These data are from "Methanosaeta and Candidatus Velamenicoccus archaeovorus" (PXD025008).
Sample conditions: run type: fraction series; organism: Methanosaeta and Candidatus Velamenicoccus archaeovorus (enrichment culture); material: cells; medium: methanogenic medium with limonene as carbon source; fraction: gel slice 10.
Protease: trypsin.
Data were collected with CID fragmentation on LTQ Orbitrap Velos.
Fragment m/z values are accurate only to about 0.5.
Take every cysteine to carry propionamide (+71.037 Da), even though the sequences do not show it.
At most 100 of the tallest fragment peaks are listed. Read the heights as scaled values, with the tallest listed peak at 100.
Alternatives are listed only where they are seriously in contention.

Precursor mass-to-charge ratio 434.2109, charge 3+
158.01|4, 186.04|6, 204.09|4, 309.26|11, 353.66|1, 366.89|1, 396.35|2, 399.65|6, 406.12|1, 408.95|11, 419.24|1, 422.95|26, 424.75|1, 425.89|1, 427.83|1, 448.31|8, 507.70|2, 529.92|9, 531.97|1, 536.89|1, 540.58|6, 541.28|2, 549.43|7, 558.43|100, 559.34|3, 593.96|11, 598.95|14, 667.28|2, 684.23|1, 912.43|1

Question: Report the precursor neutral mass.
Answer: 1299.611 Da [(m/z − 1.00728) × 3].

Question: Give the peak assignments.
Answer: 204.09 y2, 309.26 y6^2+, 448.31 y8^2+, 529.92 y9^2+, 558.43 y10^2+, 593.96 y11^2+, 396.35 y11^3+, 684.23 b6, 667.28 b6-NH3, 158.01 a2

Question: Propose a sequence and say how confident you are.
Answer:
* NAGYYDGKIDGK	99%